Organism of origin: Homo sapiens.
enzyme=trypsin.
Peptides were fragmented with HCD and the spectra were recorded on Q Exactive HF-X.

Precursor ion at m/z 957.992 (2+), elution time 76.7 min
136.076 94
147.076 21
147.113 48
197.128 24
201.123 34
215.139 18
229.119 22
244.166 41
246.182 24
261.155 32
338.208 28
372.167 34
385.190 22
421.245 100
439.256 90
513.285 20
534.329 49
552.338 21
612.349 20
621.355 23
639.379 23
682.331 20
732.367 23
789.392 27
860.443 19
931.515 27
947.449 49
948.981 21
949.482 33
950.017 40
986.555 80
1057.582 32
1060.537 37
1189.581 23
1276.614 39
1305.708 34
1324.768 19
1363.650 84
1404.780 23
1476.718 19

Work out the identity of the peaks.
147.11: y_1, 197.13: a_2, 201.12: internal LS, 215.14: internal LT, 261.16: y_2, 338.21: b_3, 421.25: b_4-H2O, 439.26: b_4, 534.33: b_5-H2O, 552.34: b_5, 621.36: b_6-H2O, 639.38: b_6, 682.33: y_12++, 732.37: y_6, 789.39: y_14++, 947.45: y_8, 948.98: prec-H2O++, 949.48: prec-NH3++, 1060.54: y_9, 1189.58: y_10, 1276.61: y_11, 1363.65: y_12, 1476.72: y_13

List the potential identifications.
[Gln->pyro-Glu]-QLLTLSSELSQARDENK
How sure: near certain

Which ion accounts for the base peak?
The peak at m/z 421.245 is b_4-H2O: the first 4 residues (QLLT), charge 1+ after loss of water.

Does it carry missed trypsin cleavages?
Missed sites: 1, after R13.

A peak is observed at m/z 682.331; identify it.
The annotation at m/z 682.331 is y_12++, which stands for the last 12 residues (SSELSQARDENK), charge 2+.